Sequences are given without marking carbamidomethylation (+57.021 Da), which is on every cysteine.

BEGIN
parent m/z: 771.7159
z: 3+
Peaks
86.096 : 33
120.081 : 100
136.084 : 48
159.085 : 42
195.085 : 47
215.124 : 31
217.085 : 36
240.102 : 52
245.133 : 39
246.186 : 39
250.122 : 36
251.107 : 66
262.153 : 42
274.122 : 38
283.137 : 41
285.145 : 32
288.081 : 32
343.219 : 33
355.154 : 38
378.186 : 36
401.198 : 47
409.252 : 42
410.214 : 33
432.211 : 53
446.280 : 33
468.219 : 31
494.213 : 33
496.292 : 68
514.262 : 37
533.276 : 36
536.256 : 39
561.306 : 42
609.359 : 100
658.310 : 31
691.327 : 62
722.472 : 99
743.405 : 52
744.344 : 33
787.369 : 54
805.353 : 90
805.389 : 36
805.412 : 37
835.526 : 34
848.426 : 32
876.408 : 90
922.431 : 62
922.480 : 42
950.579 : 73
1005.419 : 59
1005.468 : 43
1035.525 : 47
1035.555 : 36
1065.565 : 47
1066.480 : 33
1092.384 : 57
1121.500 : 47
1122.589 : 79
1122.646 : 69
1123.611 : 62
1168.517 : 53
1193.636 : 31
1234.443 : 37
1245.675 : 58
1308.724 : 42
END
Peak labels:
246.186,y2+ +VK
409.252,y3+ +Y
609.359,y5+ +LS
835.526,y7+ +LL
1065.565,y9+ +DD
1122.589,y10+ +G
1193.636,y11+ +A
432.211,b3+ +FFH
691.327,b6+ +TGT
805.353,b7+ +N
876.408,b8+ +A
494.213,b9-H2O++
288.081,GDD internal
86.096,imm(L/I)
120.081,imm(F)
Proposed peptide: FFHTGTNAEDAGDDLLLSYVK 99%
PTMs: none
Mass error: +12.9 ppm
Intensity explained: 28%
Bond coverage: 11 of 20
Source protein: Bifunctional heparan sulfate N-deacetylase/N-sulfotransferase 1 (NDST1, P52848)
Residues whose order the peaks leave open: F1-H3, T4-T6, E9-D10, L17-S18, V20-K21

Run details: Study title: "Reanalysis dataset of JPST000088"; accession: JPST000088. The sample analysed here came from Homo sapiens. Protease: trypsin. Mass spectrometer: TripleTOF 5600.